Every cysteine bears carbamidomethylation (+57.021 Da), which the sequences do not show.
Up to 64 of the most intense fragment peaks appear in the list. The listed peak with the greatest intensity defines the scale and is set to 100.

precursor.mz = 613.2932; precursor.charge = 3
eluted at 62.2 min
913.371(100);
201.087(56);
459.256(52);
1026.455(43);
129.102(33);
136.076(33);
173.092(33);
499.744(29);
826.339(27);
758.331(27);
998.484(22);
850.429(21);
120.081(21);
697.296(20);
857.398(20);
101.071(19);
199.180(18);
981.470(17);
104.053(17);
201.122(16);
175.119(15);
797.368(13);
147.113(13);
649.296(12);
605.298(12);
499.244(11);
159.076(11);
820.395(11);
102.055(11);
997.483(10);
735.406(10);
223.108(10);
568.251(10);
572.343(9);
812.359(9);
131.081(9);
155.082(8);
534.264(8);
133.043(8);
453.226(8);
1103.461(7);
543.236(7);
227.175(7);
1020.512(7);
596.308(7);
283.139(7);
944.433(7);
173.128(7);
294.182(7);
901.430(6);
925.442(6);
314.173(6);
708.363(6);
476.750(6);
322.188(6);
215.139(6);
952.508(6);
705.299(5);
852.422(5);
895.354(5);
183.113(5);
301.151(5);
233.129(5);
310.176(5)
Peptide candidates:
1. KDDPSSQVMDYIPSQK | 99%
Modifications: none
Monoisotopic mass: 1836.8564 Da
Error: +0.8 ppm
Backbone bonds with an ion: 8 of 15
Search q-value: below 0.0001
Precursor neutral mass: 1836.858 Da
Order not fixed by the main ion series: K1-S5, S6-Q7, P13-Q15
Annotation: y4+ = 459.256, y1-H2O+ = 129.102, imm(Y) = 136.076, y3-NH3++ = 173.092, b7+ = 758.331, y7+ = 850.429, b8+ = 857.398, imm(Q) = 101.071, y8+ = 981.470, imm(M) = 104.053, y1+ = 147.113, y6+ = 735.406, y5+ = 572.343, b10+ = 1103.461, b5+ = 543.236
Probable co-eluting peptide: AEISEEDFMR [z=2] - y1+ = 175.119, b2+ = 201.087, b3+ = 314.173, y3+ = 453.226, y4+ = 568.251, y5+ = 697.296, y6+ = 826.339, y7+ = 913.371, y8+ = 1026.455

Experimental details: For digestion, trypsin was used. Instrument = Orbitrap Exploris 480; fragmentation = HCD.